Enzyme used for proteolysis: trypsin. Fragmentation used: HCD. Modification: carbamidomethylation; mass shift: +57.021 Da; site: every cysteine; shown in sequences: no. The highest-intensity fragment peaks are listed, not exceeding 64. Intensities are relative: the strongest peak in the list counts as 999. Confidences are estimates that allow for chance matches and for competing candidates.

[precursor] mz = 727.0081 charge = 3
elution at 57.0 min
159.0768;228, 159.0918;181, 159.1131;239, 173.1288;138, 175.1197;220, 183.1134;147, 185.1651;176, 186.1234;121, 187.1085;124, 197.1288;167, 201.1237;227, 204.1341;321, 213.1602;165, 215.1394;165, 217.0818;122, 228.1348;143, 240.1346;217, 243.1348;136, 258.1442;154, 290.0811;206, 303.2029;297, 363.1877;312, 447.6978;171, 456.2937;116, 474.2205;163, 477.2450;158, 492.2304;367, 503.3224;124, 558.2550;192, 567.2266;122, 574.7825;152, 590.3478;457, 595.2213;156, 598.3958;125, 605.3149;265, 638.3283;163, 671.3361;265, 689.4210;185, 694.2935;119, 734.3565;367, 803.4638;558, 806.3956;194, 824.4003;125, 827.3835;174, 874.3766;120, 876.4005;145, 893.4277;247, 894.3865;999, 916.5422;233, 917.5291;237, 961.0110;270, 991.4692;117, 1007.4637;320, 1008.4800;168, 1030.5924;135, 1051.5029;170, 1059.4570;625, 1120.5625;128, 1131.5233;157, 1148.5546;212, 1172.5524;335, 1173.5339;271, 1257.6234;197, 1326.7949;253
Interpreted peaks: 363.1877 (y3); 492.2304 (y4); 605.3149 (y5); 734.3565 (y6); 894.3865 (y7); 447.6978 (y7(2+)); 1007.4637 (y8); 1120.5625 (y9); 258.1442 (b2); 558.2550 (b5); 671.3361 (b6); 1059.4570 (b10); 1172.5524 (b11); 474.2205 (y4-H2O); 240.1346 (b2-H2O)
Top hit: KEGDQLSEGDLLCEIETDK, 0.99
Molecular formula: C89H147N23O38S
Monoisotopic mass: 2177.9998 Da
Precursor mass error: +1.2 ppm
Bonds covered: 10 of 18
Observed mass: 2178.002 Da
Order not fixed by the main ion series: K1-E2, G3-Q5, S7-D10, T17-K19
Likely co-fragmented peptide: ASVDNNNHPLSIINVSSIVGK, charge 3, m/z 726.72; its peaks: 159.0768 (b2); 204.1341 (y2); 303.2029 (y3); 503.3224 (y5); 590.3478 (y6); 689.4210 (y7); 803.4638 (y8); 916.5422 (y9); 1326.7949 (y13)